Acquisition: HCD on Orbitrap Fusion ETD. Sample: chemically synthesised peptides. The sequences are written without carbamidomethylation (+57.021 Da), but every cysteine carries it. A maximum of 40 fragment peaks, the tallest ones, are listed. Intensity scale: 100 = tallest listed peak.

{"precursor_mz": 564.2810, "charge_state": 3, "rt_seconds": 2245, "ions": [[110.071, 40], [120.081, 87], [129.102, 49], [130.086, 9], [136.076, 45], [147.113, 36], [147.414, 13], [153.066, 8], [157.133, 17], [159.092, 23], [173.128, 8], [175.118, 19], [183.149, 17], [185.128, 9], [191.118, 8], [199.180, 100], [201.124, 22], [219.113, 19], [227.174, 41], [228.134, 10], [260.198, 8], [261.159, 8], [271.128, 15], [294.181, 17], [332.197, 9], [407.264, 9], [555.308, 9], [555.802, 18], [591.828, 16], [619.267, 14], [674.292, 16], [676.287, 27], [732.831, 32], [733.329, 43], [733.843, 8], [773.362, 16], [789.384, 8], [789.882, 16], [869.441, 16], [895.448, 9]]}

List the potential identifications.
LLLNDYWVHNEM[Oxidation]K [confident]

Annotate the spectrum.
{"a_2": 199.180, "y_1-H2O": 129.102, "Imm-Y": 136.076, "y_11++ iso1": 733.329, "b_2": 227.174, "Imm-H": 110.071, "y_1": 147.113, "y_11++": 732.831, "y_10++": 676.287, "Imm-W": 159.092, "y_6": 773.362, "y_5": 674.292, "y_9++": 619.267, "int LN": 228.134, "y_1-NH3": 130.086, "y_7-CH4SO": 895.448, "y_11++ iso2": 733.843, "y_12++": 789.384}

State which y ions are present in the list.
y1, y5, y6, y9, y10, y11 and y12.